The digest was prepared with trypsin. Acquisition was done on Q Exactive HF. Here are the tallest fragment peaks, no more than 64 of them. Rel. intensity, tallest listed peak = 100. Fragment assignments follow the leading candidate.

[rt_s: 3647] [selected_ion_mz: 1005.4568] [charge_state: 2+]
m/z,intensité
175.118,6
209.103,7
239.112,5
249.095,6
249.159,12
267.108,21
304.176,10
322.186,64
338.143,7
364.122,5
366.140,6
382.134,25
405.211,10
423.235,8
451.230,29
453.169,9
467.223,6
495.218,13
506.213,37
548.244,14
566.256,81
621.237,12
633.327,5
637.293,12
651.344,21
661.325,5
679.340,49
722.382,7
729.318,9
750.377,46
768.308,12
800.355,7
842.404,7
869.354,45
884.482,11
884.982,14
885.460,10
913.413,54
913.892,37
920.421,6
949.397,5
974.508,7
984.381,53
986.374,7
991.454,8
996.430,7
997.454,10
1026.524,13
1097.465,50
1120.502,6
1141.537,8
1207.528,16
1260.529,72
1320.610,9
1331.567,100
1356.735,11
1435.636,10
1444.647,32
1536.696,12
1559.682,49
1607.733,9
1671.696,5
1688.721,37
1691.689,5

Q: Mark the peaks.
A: y11 (1331.567), b5 (566.256), y10 (1260.529), b3 (322.186), y8 (984.381), y9 (1097.465), y13 (1559.682), b6 (679.340), b7 (750.377), y7 (869.354), y14 (1688.721), y4 (506.213), y12 (1444.647), b4 (451.230), internal-HED (382.134), internal-HE (267.108), a6 (651.344), b5-H2O (548.244), internal-HEDI (495.218), b9 (1026.524), y6 (768.308), y5 (621.237), b3-H2O (304.176), internal-AHED (453.169), a4 (423.235), internal-AH (209.103), a7 (722.382), internal-AHE (338.143), y1 (175.118), internal-HE-H2O (249.095), internal-HED-H2O (364.122), internal-HE-CO (239.112), b6-H2O (661.325), y14-NH3 (1671.696)

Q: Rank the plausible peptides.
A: LAHEDIAYIDTFDC[Carbamidomethyl]NGR
Posterior probability: 99%

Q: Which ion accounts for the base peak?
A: What appears at m/z 1331.567 is y11, namely the last 11 residues (AYIDTFDCNGR), charge 1+.

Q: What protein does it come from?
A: NADP-dependent oxidoreductase domain-containing protein (A0A7M6UVA9), residues 283 to 299.